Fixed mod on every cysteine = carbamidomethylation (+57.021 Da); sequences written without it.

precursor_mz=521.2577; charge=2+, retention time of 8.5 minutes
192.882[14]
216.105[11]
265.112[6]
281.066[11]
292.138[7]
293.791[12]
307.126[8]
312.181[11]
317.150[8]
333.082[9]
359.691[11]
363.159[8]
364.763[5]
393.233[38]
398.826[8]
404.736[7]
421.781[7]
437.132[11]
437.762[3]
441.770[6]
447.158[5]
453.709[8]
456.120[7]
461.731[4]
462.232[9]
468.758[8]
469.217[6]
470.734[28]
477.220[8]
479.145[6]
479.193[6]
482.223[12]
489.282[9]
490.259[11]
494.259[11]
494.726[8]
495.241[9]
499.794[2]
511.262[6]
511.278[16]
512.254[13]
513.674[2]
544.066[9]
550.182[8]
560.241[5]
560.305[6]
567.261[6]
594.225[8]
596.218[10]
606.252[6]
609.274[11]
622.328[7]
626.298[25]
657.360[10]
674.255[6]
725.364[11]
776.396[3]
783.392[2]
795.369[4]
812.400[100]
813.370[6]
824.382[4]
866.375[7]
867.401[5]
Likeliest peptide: TQSVDQAHR
Estimated probability: 0.99
Mass error: +0.9 ppm
Bond coverage: 7 of 8
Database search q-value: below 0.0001
Protein: Endonuclease/exonuclease/phosphatase family protein (CCNA_00557, A0A0H3C408)
Residues: 50-58
Protein's organism: Caulobacter vibrioides
Residues the ladder does not order: Q6-A7
Peak annotations: 312.181 (y2); 511.278 (y4); 626.298 (y5); 725.364 (y6); 812.400 (y7); 470.734 (y8++); 317.150 (b3); 867.401 (b8); 609.274 (y5-NH3); 795.369 (y7-NH3); 461.731 (y8-H2O++); 512.254 (parent-H2O++)

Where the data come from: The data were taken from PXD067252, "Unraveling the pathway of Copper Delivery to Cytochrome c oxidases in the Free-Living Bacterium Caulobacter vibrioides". The origin of the sample is Caulobacter vibrioides NA1000. Conditions of this sample: strain: NA1000; material: whole cells. The protein sample was treated with trypsin for digestion. MS used: timsTOF Pro.